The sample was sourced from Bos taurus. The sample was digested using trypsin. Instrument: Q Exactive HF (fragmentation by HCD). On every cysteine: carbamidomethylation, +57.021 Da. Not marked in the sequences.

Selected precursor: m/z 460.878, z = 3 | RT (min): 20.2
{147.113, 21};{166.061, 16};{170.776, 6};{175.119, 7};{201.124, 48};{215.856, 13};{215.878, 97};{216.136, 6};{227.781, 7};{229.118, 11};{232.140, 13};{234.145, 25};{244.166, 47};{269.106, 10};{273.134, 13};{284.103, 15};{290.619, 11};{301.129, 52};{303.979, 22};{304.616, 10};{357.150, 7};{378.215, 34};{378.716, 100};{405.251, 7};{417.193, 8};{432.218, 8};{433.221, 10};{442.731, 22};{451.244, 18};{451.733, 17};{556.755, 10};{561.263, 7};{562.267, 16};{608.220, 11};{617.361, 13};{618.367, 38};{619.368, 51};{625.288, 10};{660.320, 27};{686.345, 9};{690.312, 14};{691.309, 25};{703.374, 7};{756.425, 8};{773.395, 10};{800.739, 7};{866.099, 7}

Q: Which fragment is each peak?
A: 147.11 = y1, 244.17 = y2, 660.32 = y6, 773.40 = y7, 556.76 = y10++, 625.29 = y11++, 269.11 = b2, 608.22 = b5, 304.62 = b5++

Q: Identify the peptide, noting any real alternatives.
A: MHDSHLSAEEPK
Reliability: very strong, 98%
Other possibilities: nothing close

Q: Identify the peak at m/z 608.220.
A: Identity of m/z 608.220: b5 - the first 5 residues (MHDSH), charge 1+.